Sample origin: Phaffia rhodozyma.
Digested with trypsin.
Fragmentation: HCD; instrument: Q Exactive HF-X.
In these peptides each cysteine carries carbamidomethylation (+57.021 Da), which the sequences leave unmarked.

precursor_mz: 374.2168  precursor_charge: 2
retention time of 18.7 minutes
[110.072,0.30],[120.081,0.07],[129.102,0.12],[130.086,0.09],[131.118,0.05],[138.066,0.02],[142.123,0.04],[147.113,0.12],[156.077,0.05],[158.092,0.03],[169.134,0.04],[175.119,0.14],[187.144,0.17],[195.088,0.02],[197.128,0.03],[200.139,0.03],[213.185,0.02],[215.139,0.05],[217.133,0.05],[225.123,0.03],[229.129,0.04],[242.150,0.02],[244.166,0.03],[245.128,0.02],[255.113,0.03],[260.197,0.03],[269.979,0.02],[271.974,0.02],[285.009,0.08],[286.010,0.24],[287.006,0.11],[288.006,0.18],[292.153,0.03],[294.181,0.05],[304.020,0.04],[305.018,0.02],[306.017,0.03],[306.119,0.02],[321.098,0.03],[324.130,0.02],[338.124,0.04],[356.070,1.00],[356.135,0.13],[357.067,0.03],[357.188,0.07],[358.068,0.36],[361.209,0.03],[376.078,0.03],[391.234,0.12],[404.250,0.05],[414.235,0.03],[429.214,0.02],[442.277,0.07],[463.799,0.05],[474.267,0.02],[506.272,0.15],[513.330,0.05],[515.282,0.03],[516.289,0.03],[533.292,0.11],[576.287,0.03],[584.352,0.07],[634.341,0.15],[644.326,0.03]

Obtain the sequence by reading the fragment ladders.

The precursor sits at m/z 374.2168 with charge 2+, so the neutral mass is 746.419 Da.

The y series goes from the C-terminus, and its starting value is water plus a proton (19.018):
y1 147.113: +128.095 = K
y2 260.197: +113.084 = L/I
y4 404.250: +144.053 = possibly G + S
y5 533.292: +129.042 = E
y6 634.341: +101.049 = T
From the last y ion to the whole peptide (MH+): 113.09 = L/I

From these steps alone: LTE{144.053}LK. Mass does not tell L from I, so L stands for either.

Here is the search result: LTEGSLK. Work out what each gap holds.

The gap of 144.053 is GS, calculated 144.053.
Its calculated mass is 746.417 Da, and the precursor gives 746.419.

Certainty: near certain
Fragment ions:
- y1-18, 129.102
- y1-17, 130.086
- y1, 147.113
- a2, 187.144
- b2-18, 197.128
- b2, 215.139
- y2, 260.197
- y4, 404.250
- y5-18, 515.282
- y5, 533.292
- y6, 634.341